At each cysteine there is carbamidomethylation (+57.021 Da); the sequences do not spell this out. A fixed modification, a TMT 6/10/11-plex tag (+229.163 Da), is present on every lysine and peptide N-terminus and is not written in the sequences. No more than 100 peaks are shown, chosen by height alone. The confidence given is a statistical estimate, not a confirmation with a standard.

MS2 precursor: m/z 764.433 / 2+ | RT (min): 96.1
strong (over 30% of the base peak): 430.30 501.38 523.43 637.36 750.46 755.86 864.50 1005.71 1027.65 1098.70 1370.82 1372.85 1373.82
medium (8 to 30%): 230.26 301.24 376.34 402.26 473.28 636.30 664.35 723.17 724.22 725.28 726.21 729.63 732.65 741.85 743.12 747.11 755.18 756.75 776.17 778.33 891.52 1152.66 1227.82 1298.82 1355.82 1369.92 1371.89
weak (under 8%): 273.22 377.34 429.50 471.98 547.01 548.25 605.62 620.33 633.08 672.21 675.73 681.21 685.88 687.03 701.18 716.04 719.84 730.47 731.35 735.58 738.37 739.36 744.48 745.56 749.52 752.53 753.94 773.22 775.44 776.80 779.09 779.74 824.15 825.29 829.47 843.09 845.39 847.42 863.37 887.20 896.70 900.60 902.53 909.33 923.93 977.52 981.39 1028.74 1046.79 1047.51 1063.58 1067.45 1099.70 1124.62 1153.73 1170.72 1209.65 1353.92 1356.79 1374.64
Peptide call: AQ(deam)AYNLNFK, 0.99
PTMs: deamidation on Q2 | Molecular formula: C65[13C]8H112N14[15N]2O19 | Calculated monoisotopic mass: 1526.8499 Da | Matched intensity: 50% | Protein: phosphopyruvate hydratase (PAPYR_1396, A0SNX4) | Protein's organism: Paratrimastix pyriformis | Precursor neutral mass: 1526.851 Da | Order not shown by the fragments: none
Explained peaks:
755.86 → prec-H2O++
1005.71 → b7
430.30 → b2
637.36 → y3
1098.70 → y7
523.43 → y2
1027.65 → y6
864.50 → y5
750.46 → y4
501.38 → b3
778.33 → b5
376.34 → y1
891.52 → b6
664.35 → b4
1227.82 → y8
1152.66 → b8
473.28 → a3
301.24 → b1
402.26 → a2
1028.74 → y6 M+1
273.22 → a1
1124.62 → a8
1099.70 → y7 M+1
620.33 → y3-NH3
377.34 → y1 M+1
1153.73 → b8 M+1

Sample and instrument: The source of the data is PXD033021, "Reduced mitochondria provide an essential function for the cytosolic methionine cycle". Material from Paratrimastix pyriformis was analysed. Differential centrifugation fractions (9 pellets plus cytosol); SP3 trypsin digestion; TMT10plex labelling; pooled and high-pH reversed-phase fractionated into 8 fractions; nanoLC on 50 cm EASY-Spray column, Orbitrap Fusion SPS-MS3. The sample: material: cells; tmt channels: differential centrifugation subcellular fractions (LOPIT). Enzyme: trypsin. Note that the data were acquired on Orbitrap Fusion with CID fragmentation. MS2 resolution: low (0.5 m/z tolerance).